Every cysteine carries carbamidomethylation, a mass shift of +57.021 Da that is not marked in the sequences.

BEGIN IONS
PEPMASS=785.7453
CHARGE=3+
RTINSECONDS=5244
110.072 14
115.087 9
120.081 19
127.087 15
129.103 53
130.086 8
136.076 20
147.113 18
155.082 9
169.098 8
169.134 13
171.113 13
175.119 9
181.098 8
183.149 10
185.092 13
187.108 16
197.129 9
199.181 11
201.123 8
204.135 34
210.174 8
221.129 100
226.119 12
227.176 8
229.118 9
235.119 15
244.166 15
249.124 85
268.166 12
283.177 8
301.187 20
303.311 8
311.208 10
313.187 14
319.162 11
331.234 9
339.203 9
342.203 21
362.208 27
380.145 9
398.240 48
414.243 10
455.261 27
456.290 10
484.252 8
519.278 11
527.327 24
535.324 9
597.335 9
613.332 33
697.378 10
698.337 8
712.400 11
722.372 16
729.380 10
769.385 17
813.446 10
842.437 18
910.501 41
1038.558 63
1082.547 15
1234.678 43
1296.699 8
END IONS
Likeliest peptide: TFILSDPSKNGIGDPTVSAGPPGK
Match probability: 99%
Error: +1.0 ppm | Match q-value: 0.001 | Source protein: Chitinase-like protein 4 (Chil4, Q91Z98) | Protein positions: 270-293 | Measured neutral mass: 2354.214 Da | Termini: one end was not made by the enzyme | Order not shown by the fragments: T1-F2, L4-I12, G13-D14, S18-A19
Peak labels:
* 147.11 = y1
* 204.14 = y2
* 301.19 = y3
* 398.24 = y4
* 455.26 = y5
* 613.33 = y7
* 712.40 = y8
* 813.45 = y9
* 910.50 = y10
* 1082.55 = y12
* 249.12 = b2
* 362.21 = b3
* 129.10 = y1-H2O
* 130.09 = y1-NH3
* 187.11 = y2-NH3
* 283.18 = y3-H2O
* 221.13 = a2
* 127.09 = internal GP-CO
* 155.08 = internal GP
* 171.11 = internal GI
* 185.09 = internal PS
* 199.18 = internal IL-CO
* 201.12 = internal LS
* 226.12 = internal AGP
* 227.18 = internal IL
* 313.19 = internal PSK
* 484.25 = internal PSKNG
* 597.34 = internal PSKNGI
* 120.08 = immonium F

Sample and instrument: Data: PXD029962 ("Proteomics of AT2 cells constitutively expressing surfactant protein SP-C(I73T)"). The biological source of the sample is Mus musculus. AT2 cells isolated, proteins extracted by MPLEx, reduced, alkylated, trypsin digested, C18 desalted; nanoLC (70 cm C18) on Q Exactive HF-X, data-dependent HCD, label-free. Enzymatic digestion was performed using trypsin. The fragmentation method was HCD.